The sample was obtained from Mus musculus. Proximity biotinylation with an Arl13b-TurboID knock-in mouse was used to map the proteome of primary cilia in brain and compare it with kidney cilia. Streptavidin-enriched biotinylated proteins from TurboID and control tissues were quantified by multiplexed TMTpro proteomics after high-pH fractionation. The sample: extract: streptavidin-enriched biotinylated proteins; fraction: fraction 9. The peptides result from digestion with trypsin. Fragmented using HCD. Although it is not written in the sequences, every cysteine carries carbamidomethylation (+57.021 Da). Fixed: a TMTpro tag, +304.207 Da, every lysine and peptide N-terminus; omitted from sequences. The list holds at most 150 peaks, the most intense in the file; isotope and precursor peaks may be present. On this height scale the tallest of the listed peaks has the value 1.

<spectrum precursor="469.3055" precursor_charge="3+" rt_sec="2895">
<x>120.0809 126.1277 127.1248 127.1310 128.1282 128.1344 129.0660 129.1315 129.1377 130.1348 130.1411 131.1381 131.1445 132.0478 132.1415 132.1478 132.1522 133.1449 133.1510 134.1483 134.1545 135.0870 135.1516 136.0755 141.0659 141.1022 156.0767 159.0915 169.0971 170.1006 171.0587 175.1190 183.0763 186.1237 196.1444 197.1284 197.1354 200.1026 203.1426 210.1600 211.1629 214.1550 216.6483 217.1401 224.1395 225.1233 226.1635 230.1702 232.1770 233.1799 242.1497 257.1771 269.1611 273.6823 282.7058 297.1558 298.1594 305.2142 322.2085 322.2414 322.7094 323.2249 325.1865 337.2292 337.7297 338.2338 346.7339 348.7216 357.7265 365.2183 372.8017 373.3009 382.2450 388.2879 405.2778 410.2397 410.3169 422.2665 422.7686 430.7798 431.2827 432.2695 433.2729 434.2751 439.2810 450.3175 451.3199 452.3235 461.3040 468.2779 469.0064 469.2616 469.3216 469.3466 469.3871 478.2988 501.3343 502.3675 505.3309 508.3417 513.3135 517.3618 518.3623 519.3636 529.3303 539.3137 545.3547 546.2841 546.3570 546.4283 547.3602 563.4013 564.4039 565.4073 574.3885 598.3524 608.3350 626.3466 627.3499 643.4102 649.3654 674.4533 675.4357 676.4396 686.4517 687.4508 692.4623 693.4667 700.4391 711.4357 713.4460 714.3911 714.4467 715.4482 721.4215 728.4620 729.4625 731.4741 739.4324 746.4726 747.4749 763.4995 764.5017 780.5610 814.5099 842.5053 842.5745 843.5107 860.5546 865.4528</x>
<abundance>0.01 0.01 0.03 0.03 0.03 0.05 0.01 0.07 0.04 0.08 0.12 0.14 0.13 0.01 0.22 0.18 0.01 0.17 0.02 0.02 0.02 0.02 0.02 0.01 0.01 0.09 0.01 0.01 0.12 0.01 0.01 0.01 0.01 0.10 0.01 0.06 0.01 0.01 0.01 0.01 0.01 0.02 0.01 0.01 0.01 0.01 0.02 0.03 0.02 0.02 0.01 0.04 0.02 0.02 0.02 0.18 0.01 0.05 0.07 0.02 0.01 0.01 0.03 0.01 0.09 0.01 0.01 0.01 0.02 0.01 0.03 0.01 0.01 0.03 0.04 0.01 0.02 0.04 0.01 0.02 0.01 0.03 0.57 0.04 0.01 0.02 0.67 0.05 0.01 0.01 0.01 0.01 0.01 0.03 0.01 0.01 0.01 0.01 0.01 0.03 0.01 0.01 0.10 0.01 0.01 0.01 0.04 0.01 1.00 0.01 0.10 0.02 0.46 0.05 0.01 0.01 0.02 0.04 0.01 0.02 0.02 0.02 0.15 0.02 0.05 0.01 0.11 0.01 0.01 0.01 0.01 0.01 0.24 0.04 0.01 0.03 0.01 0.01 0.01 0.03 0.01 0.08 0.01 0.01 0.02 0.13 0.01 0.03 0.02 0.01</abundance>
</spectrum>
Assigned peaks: y1 +K = 451.3199 | y1^2+ = 226.1635 | y2 +L = 564.4039 | y2^2+ = 282.7058 | y3 +Q = 692.4623 | y3^2+ = 346.7339 | y4 +A = 763.4995 | y5 +P = 860.5546 | y5^2+ = 430.7798 | b1 +Q = 433.2729 | b2 +L = 546.3570 | b3 +P = 643.4102 | b4 +A = 714.4467 | b5 +Q = 842.5053 | y3-18 = 674.4533 | y3-17 = 675.4357 | y4-17 = 746.4726 | y5-17^2+ = 422.2665 | b2-17 = 529.3303 | a1 = 405.2778 | a2 = 518.3623 | a4 = 686.4517 | a5 = 814.5099 | int(PA-28) = 141.1022 | int(PA) = 169.0971 | int(AQ) = 200.1026 | int(QL-28) = 214.1550 | int(QL) = 242.1497 | int(PAQ) = 297.1558 | int(LPAQ) = 410.2397 | cleaved tag = 305.2142 | reporter ion = 126.1277 | reporter ion = 127.1248 | reporter ion = 127.1310 | reporter ion = 128.1282 | reporter ion = 128.1344 | reporter ion = 129.1315 | reporter ion = 129.1377 | reporter ion = 130.1348 | reporter ion = 130.1411 | reporter ion = 131.1381 | reporter ion = 131.1445 | reporter ion = 132.1415 | reporter ion = 132.1478 | reporter ion = 132.1522 | reporter ion = 133.1449 | reporter ion = 133.1510 | reporter ion = 134.1483 | reporter ion = 134.1545 | reporter ion = 135.1516 | int(PA) M+1 = 170.1006 | int(PAQ) M+1 = 298.1594 | y5-17^2+ M+1 = 422.7686 | y5^2+ M+1 = 431.2827 | b1 M+1 = 434.2751 | y1 M+1 = 452.3235 | a2 M+1 = 519.3636 | b2 M+1 = 547.3602 | y2 M+1 = 565.4073 | y3-17 M+1 = 676.4396 | a4 M+1 = 687.4508 | y3 M+1 = 693.4667 | b4 M+1 = 715.4482 | y4-17 M+1 = 747.4749 | y4 M+1 = 764.5017 | b5 M+1 = 843.5107
Putative IDs:
1. QLPAQLK | 99%
PTMs: only the fixed ones | Formula: C52[13C]14H114N12[15N]4O16 | Error: -0.2 ppm | Explained intensity: 82% | Backbone bonds with an ion: 6 of 6 | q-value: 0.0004 | Protein: Glutathione S-transferase Mu 5 (Gstm5, P48774) | Location: 133-139 | Residues whose order the peaks leave open: none